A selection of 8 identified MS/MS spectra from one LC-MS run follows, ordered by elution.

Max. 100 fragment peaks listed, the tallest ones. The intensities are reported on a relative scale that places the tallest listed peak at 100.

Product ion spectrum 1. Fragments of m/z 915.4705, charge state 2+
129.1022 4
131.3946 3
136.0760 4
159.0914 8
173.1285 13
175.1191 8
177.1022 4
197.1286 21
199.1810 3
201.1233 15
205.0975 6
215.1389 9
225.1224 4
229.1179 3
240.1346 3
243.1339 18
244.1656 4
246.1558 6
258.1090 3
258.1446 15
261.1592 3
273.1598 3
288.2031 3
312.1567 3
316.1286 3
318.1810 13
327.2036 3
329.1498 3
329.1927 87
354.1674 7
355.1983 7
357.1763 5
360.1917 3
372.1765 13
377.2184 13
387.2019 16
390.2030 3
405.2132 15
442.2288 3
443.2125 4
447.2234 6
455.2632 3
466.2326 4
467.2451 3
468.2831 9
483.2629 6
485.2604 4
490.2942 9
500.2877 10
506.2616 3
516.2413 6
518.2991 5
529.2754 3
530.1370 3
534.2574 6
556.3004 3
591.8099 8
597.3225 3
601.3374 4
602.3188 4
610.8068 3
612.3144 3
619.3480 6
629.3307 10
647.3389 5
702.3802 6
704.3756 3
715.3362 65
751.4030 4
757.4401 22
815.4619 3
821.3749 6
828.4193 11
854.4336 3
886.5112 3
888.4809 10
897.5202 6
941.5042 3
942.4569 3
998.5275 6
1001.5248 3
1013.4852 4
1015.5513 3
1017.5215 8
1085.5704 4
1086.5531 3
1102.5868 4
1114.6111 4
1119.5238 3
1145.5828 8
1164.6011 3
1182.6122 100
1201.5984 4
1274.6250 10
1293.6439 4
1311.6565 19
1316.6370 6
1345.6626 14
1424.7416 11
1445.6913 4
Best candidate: SIGFLEPSGLIPSSDPGR selected as M+1 (prob. 0.90)
PTMs: none; Formula: C81H129N21O27; Matched intensity: 62%; Measured neutral mass: 1828.926 Da (M+1 peak)
Peaks accounted for:
- y12+, 1182.6122
- y3+, 329.1927
- y7+, 715.3362
- y13+, 1311.6565
- LE internal, 243.1339
- b4-H2O+, 387.2019
- b2+, 201.1233
- b3+, 258.1446
- b4+, 405.2132
- a4+, 377.2184
- a2+, 173.1285
- IGF internal, 318.1810
- y8+, 828.4193
- y14+, 1424.7416
- b5-H2O+, 500.2877
- b6-H2O+, 629.3307
- LE-CO internal, 215.1389
- PSGLI internal, 468.2831
- y1+, 175.1191
- y12++, 591.8099
- PSGL internal, 355.1983
- a6+, 619.3480
- y10+, 998.5275
- GFLE internal, 447.2234
- GF internal, 205.0975
- b6+, 647.3389
- b5+, 518.2991
- y13-H2O+, 1293.6439
- LE-H2O internal, 225.1224
- b11+, 1114.6111
- GF-CO internal, 177.1022
- y12-H2O+, 1164.6011
- b10+, 1001.5248
- FLE internal, 390.2030
- y9+, 941.5042
- FL internal, 261.1592
- b3-H2O+, 240.1346

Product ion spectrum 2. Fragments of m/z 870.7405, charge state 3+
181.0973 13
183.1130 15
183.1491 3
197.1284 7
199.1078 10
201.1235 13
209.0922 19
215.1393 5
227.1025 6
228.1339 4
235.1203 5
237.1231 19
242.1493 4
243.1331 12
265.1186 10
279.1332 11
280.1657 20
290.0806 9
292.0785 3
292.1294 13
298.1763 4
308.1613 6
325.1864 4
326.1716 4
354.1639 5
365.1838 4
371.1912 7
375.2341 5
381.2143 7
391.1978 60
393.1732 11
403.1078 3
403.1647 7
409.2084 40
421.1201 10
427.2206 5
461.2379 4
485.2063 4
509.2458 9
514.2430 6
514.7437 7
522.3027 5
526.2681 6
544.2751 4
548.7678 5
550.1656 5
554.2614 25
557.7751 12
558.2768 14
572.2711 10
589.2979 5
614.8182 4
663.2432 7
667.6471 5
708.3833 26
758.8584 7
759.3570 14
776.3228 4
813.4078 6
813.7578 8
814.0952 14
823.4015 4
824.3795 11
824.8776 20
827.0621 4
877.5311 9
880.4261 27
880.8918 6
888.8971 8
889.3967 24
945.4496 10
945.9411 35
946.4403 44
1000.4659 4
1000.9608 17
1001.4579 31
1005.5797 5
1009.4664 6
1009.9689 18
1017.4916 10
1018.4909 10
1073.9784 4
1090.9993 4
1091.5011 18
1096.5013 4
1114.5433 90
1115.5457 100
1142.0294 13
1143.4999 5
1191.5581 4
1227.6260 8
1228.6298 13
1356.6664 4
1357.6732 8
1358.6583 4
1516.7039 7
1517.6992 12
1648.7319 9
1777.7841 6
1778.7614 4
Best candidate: EPVTYQLEMC(cam)ELPHGDWFTVR selected as M+3 (prob. 0.98)
PTMs: carbamidomethylation on C10; Formula: C117H171N29O35S2; Matched intensity: 58%; Protein's organism: Psylliodes chrysocephalus; Measured neutral mass: 2609.200 Da (M+3 peak)
Peaks accounted for:
- y9+ M+1, 1115.5457
- y9+, 1114.5433
- b4-H2O+, 409.2084
- y16-NH3++ M+1, 1001.4579
- y7+, 880.4261
- y5+, 708.3833
- y14++ M+1, 889.3967
- y13++ M+1, 824.8776
- b2-H2O+, 209.0922
- b9+, 1091.5011
- y16++ M+1, 1009.9689
- y16-NH3++, 1000.9608
- y9++ M+1, 558.2768
- y12++ M+1, 759.3570
- y10+ M+1, 1228.6298
- y12+ M+1, 1517.6992
- y9++, 557.7751
- y13++, 824.3795
- y15++, 945.4496
- y8+ M+1, 1018.4909
- y8+, 1017.4916
- EMC(cam) internal, 421.1201
- a2+, 199.1078
- b5-H2O+, 572.2711
- y8++, 509.2458
- y10+, 1227.6260
- y11+ M+1, 1357.6732
- y14++, 888.8971
- QLE internal, 371.1912
- y12+, 1516.7039
- y12++, 758.8584
- C(cam)EL internal, 403.1647
- b7-H2O+, 813.4078
- b2+, 227.1025
- b3-H2O+, 308.1613
- y16++, 1009.4664
- y3+, 375.2341
- y4+, 522.3027
- b4+, 427.2206
- y9-H2O++, 548.7678
- PVTYQ internal, 589.2979
- EMC(cam)E internal, 550.1656
- a3+, 298.1763
- y11+, 1356.6664
- PVTY internal, 461.2379
- y8-NH3+, 1000.4659
- y6+, 823.4015
- b3+, 326.1716
- y17++, 1090.9993
- EMC(cam)-H2O internal, 403.1078

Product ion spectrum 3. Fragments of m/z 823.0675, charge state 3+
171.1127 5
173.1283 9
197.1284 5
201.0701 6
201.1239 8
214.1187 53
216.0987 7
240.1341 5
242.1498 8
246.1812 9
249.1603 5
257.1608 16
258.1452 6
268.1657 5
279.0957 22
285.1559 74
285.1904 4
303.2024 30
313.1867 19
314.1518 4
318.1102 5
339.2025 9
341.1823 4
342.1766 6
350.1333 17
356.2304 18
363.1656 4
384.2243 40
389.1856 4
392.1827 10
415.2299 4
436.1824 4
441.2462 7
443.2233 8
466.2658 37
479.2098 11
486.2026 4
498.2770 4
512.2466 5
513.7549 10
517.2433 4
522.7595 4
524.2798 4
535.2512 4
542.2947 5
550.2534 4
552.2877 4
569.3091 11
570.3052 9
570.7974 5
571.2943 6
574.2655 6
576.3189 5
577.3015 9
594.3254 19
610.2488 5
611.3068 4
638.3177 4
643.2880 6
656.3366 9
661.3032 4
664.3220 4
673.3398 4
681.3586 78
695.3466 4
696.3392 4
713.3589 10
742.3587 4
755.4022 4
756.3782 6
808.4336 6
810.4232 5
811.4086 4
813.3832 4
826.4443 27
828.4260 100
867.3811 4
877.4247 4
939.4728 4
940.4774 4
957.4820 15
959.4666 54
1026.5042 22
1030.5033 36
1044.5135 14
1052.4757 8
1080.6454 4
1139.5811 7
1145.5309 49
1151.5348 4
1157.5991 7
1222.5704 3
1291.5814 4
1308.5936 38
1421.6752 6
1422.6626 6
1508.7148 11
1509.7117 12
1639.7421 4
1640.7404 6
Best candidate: AAAAVGQSGLMSLYDAMFSQYGVK selected as M+2 (prob. 0.99)
PTMs: none; Formula: C109H169N27O34S2; Matched intensity: 80%; Protein's organism: Psylliodes chrysocephalus; Measured neutral mass: 2466.181 Da (M+2 peak)
Peaks accounted for:
- y7+, 828.4260
- y6+, 681.3586
- b4+, 285.1559
- y8+, 959.4666
- b3+, 214.1187
- y10+, 1145.5309
- b5+, 384.2243
- y11+, 1308.5936
- y4+, 466.2658
- y9+, 1030.5033
- y3+, 303.2024
- b10+, 826.4443
- YD internal, 279.0957
- b12-H2O+, 1026.5042
- AAAV internal, 313.1867
- y5+, 594.3254
- a5+, 356.2304
- YDA internal, 350.1333
- a4+, 257.1608
- b11+, 957.4820
- b12+, 1044.5135
- y13+ M+1, 1509.7117
- b7+, 569.3091
- y13+, 1508.7148
- b9+, 713.3589
- LYD internal, 392.1827
- y2+, 246.1812
- b8+, 656.3366
- y5-NH3+, 577.3015
- SL-CO internal, 173.1283
- AAV internal, 242.1498
- SL internal, 201.1239
- b6+, 441.2462
- b13+, 1157.5991
- QS internal, 216.0987
- b13-H2O+, 1139.5811
- b10-H2O+, 808.4336
- SGL internal, 258.1452
- y12+, 1421.6752
- y14+ M+1, 1640.7404
- SGL-H2O internal, 240.1341
- DAM internal, 318.1102
- AV internal, 171.1127
- b9-H2O+, 695.3466
- b11-H2O+ M+1, 940.4774
- b11-H2O+, 939.4728
- y3-H2O+, 285.1904
- SGLM internal, 389.1856
- SQYG internal, 436.1824
- FSQ internal, 363.1656
- y6++, 341.1823
- y14+, 1639.7421

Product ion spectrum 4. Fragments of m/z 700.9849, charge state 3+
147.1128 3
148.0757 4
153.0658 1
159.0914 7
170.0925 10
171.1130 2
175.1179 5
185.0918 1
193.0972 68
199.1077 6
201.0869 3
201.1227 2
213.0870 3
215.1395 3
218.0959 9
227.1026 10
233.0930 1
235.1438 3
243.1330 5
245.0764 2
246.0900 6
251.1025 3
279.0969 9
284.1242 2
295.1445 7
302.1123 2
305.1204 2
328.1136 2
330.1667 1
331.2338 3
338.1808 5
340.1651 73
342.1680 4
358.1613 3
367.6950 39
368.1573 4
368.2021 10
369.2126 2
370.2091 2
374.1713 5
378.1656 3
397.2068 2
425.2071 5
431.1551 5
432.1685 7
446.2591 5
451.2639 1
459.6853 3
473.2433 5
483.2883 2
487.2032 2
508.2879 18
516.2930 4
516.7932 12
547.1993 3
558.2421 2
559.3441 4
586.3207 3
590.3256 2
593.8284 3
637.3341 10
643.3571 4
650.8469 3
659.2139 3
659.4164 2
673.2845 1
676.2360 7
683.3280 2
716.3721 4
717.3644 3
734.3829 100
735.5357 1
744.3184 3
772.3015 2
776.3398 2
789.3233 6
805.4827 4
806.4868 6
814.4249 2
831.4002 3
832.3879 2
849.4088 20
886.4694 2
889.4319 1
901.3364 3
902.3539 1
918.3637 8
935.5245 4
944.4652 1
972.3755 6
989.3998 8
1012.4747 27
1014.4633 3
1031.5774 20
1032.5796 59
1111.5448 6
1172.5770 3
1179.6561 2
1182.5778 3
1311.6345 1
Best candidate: NMWDELEAVYDPEGIYR selected as M+1 (prob. 0.99)
PTMs: none; Formula: C94H134N22O31S; Matched intensity: 51%; Protein's organism: Psylliodes chrysocephalus; Measured neutral mass: 2099.933 Da (M+1 peak)
Peaks accounted for:
- y6+, 734.3829
- y6++, 367.6950
- y8+, 1012.4747
- y7+, 849.4088
- y4+, 508.2879
- y5+, 637.3341
- PE internal, 227.1026
- a2+, 218.0959
- YD internal, 279.0969
- b8+, 989.3998
- b7+, 918.3637
- b3+, 432.1685
- imm(W), 159.0914
- b5+, 676.2360
- PE-CO internal, 199.1077
- b6+, 789.3233
- y9+, 1111.5448
- b8-NH3+, 972.3755
- b2+, 246.0900
- y1+, 175.1179
- y2+, 338.1808
- EL internal, 243.1330
- WDE internal, 431.1551
- y7++, 425.2071
- y6-H2O+, 716.3721
- y10+, 1182.5778
- b4+, 547.1993
- b7-NH3+, 901.3364
- y7-H2O+, 831.4002
- y6-NH3+, 717.3644
- EA internal, 201.0869
- YD-CO internal, 251.1025
- DEL internal, 358.1613
- VYD internal, 378.1656
- b5-NH3+, 659.2139
- DP internal, 213.0870
- EL-CO internal, 215.1395
- y7-NH3+, 832.3879
- AV internal, 171.1130
- DE internal, 245.0764
- b6-NH3+, 772.3015
- WD internal, 302.1123
- DELE internal, 487.2032
- PEG internal, 284.1242
- PEGI internal, 397.2068
- y11+, 1311.6345
- DP-CO internal, 185.0918
- y3+, 451.2639

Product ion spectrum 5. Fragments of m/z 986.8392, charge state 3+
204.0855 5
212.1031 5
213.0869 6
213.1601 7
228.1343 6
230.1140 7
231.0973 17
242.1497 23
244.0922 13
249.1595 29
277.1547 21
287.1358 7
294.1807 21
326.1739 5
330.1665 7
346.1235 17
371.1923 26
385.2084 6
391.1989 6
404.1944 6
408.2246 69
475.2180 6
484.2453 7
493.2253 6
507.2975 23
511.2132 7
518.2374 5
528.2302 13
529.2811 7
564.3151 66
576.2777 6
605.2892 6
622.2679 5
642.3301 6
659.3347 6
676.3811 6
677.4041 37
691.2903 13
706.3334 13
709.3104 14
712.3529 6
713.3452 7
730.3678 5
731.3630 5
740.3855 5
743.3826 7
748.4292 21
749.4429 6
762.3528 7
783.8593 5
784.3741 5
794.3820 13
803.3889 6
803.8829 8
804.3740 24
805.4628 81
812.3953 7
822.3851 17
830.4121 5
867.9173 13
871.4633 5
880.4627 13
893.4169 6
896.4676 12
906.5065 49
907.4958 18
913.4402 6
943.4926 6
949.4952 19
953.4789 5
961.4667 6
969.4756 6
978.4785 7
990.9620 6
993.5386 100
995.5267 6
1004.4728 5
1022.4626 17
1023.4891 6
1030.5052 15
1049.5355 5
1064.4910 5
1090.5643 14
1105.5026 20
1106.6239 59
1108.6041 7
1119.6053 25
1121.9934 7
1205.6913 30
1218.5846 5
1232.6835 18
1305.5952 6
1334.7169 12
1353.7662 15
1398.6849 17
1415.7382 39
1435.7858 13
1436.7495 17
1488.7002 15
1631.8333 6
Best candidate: LYSEESIAETLSAQTEVLSTGALGVNFK selected as M+1 (prob. 0.99)
PTMs: none; Formula: C130H209N31O47; Matched intensity: 60%; Protein's organism: Psylliodes chrysocephalus; Measured neutral mass: 2957.496 Da (M+1 peak)
Peaks accounted for:
- y10+, 993.5386
- y8+, 805.4628
- y3+, 408.2246
- y5+, 564.3151
- y11+, 1106.6239
- y9+, 906.5065
- y6+, 677.4041
- y12+, 1205.6913
- a2+, 249.1595
- b7-H2O+, 804.3740
- GAL internal, 242.1497
- y4+, 507.2975
- y7+, 748.4292
- b2+, 277.1547
- y2+, 294.1807
- b10-H2O+, 1105.5026
- SEE internal, 346.1235
- ET internal, 231.0973
- b7+, 822.3851
- b9+, 1022.4626
- b6+, 709.3104
- b6-H2O+, 691.2903
- y14+, 1435.7858
- y13+, 1334.7169
- VL internal, 213.1601
- ESI internal, 330.1665
- QT internal, 230.1140
- SAQ internal, 287.1358
- b8+, 893.4169
- b12-H2O+, 1305.5952
- b4-H2O+, 475.2180
- y3-NH3+, 391.1989
- ET-H2O internal, 213.0869
- b4+, 493.2253
- QT-H2O internal, 212.1031
- b9-H2O+, 1004.4728
- b11-H2O+, 1218.5846
- b5+, 622.2679

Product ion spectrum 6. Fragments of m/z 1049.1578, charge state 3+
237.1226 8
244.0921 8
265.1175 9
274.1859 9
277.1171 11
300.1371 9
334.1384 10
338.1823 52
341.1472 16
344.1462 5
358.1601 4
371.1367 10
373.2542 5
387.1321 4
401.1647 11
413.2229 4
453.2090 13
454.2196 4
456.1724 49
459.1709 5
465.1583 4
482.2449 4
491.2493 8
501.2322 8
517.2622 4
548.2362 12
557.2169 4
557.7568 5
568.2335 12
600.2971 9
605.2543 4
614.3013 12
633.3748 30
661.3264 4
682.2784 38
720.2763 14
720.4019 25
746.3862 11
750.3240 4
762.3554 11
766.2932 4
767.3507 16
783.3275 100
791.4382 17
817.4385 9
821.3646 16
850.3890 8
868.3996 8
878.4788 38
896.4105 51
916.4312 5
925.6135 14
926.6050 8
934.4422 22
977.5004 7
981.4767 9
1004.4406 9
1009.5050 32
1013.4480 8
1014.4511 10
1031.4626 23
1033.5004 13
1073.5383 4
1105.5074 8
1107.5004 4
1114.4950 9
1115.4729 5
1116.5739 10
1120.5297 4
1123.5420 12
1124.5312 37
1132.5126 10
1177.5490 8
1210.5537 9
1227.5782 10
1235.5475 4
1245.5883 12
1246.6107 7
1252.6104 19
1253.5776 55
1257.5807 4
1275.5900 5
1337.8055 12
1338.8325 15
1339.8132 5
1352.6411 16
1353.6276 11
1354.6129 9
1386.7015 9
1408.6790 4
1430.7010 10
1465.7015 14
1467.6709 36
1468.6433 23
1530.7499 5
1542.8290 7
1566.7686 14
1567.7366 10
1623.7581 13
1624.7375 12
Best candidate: YTPNEDPTITLFEGVDVEDLITNDDYR selected as M+1 (prob. 0.99)
PTMs: none; Formula: C138H206N32O52; Matched intensity: 54%; Protein's organism: Psylliodes chrysocephalus; Measured neutral mass: 3144.452 Da (M+1 peak)
Peaks accounted for:
- y6+, 783.3275
- y10+, 1253.5776
- y2+, 338.1823
- y7+, 896.4105
- PNED internal, 456.1724
- y5+, 682.2784
- y9+, 1124.5312
- y12+, 1467.6709
- y8+, 1009.5050
- b9+, 1031.4626
- y11+, 1352.6411
- PNE internal, 341.1472
- b6+, 720.2763
- y14+, 1623.7581
- y3+, 453.2090
- b11+, 1245.5883
- y4+, 568.2335
- EGVD internal, 401.1647
- FE internal, 277.1171
- b10+, 1132.5126
- FEG internal, 334.1384
- b9-NH3+, 1014.4511
- b11-H2O+, 1227.5782
- b2+, 265.1175
- b10-H2O+, 1114.4950
- TLFE internal, 491.2493
- b9-H2O+, 1013.4480
- a2+, 237.1226
- NE internal, 244.0921
- y15-NH3++, 868.3996
- y19-NH3++, 1105.5074
- DVED internal, 459.1709
- b10-NH3+, 1115.4729
- DVE internal, 344.1462
- b5+, 605.2543
- y10-H2O+, 1235.5475
- y9-NH3+, 1107.5004
- EDL internal, 358.1601
- y6-NH3+, 766.2932

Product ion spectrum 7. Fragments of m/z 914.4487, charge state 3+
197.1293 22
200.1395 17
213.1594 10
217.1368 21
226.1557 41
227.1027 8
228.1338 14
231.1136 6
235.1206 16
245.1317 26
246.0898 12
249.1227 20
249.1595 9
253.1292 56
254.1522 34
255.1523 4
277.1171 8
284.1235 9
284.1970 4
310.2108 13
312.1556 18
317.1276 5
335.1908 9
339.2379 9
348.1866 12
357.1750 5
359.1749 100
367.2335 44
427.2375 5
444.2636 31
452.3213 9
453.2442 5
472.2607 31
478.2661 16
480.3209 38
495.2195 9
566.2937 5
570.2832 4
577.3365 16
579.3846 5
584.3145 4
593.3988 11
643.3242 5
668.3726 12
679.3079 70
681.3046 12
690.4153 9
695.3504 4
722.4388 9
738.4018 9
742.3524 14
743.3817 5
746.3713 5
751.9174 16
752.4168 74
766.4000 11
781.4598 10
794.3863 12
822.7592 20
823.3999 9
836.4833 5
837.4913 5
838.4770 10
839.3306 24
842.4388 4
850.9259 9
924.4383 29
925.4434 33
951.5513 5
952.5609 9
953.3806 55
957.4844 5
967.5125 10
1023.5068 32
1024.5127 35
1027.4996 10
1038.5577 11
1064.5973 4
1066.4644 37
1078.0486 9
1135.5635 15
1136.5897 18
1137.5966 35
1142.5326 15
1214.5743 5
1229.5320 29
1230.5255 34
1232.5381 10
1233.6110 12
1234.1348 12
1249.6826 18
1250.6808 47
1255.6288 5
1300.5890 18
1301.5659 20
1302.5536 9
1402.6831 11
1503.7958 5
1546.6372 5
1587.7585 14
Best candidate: IMNIPVIGLIEN(deam)MAYINC(cam)PSC(cam)STK selected as M+2 (prob. 0.90)
PTMs: deamidation on N12, carbamidomethylation on C18 and carbamidomethylation on C21; Formula: C118H195N29O37S4; Matched intensity: 39%; Protein's organism: Psylliodes chrysocephalus; Measured neutral mass: 2740.324 Da (M+2 peak)
Peaks accounted for:
- b3+, 359.1749
- y6+, 679.3079
- y8+, 953.3806
- PVIG internal, 367.2335
- PVIGL internal, 480.3209
- y9+, 1066.4644
- y10+ M+1, 1230.5255
- a4+, 444.2636
- b4+, 472.2607
- y10+, 1229.5320
- b2+, 245.1317
- y7+, 839.3306
- a2+, 217.1368
- y11+, 1300.5890
- IPV internal, 310.2108
- b6+, 668.3726
- y21+++, 794.3863
- PVIGLI internal, 593.3988
- b8+, 838.4770
- b7+, 781.4598
- y4+, 495.2195
- y3+, 335.1908
- b9+ M+1, 952.5609
- y13+, 1546.6372
- b9+, 951.5513
- IGL internal, 284.1970

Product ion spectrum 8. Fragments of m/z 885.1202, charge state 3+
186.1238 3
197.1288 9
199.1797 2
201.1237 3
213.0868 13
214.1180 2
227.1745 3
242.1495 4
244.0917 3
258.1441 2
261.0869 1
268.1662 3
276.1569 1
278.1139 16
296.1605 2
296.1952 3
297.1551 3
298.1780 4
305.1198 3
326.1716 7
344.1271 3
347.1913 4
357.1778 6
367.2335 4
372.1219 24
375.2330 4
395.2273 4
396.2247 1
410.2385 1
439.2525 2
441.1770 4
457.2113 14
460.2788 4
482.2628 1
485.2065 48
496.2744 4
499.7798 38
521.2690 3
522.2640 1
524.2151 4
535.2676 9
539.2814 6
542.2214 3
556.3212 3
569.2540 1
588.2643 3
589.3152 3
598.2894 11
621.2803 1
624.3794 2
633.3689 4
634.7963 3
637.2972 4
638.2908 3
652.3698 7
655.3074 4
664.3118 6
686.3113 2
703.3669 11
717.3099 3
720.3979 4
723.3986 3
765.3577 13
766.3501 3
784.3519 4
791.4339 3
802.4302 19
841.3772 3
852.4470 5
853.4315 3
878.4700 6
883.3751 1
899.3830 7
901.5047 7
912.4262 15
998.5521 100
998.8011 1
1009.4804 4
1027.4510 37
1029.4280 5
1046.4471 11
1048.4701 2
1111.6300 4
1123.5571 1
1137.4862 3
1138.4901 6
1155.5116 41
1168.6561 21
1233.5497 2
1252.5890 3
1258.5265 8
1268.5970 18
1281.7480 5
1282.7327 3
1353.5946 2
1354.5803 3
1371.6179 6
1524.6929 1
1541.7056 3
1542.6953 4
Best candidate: YNYTLEDFPDILGLPVVNELAEK selected as M+1 (prob. 0.99)
PTMs: none; Formula: C123H186N26O39; Matched intensity: 53%; Protein's organism: Psylliodes chrysocephalus; Measured neutral mass: 2652.339 Da (M+1 peak)
Peaks accounted for:
- y9+, 998.5521
- y9++, 499.7798
- y11+, 1168.6561
- y7+, 802.4302
- b2+, 278.1139
- PD internal, 213.0868
- y6+, 703.3669
- b8+, 1046.4471
- PV internal, 197.1288
- b10+, 1258.5265
- y8+, 901.5047
- PVVNEL internal, 652.3698
- PDI internal, 326.1716
- b7+, 899.3830
- PVVNE internal, 539.2814
- b11+, 1371.6179
- NEL internal, 357.1778
- y12+, 1281.7480
- b8-NH3+, 1029.4280
- y10+, 1111.6300
- b3+, 441.1770
- y4+, 460.2788
- b6+, 784.3519
- y3+, 347.1913
- b5-H2O+, 637.2972
- b5+, 655.3074
- b4-H2O+, 524.2151
- GLPV internal, 367.2335
- PDILG internal, 496.2744
- y5+, 589.3152
- b4+, 542.2214
- VN-CO internal, 186.1238
- NE internal, 244.0917
- b13+, 1541.7056
- b6-H2O+, 766.3501
- IL internal, 227.1745
- GLP internal, 268.1662
- PVV internal, 296.1952
- y10++, 556.3212
- b5-NH3+, 638.2908
- b11-NH3+, 1354.5803
- IL-CO internal, 199.1797
- PDIL internal, 439.2525
- b11-H2O+, 1353.5946
- y2-H2O+, 258.1441
- VN internal, 214.1180
- PVVN internal, 410.2385
- y2+, 276.1569
- b13-NH3+, 1524.6929
- b2-NH3+, 261.0869

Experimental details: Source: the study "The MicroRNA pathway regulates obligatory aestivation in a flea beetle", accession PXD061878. The biological material was derived from Psylliodes chrysocephalus. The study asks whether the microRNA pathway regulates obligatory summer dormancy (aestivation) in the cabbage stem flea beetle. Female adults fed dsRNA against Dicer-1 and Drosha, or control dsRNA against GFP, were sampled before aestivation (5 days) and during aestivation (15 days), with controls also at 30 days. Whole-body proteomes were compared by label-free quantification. Experimental condition: material: whole body, adult females (pool of 4). The digestion used trypsin. Acquired on Q Exactive with HCD.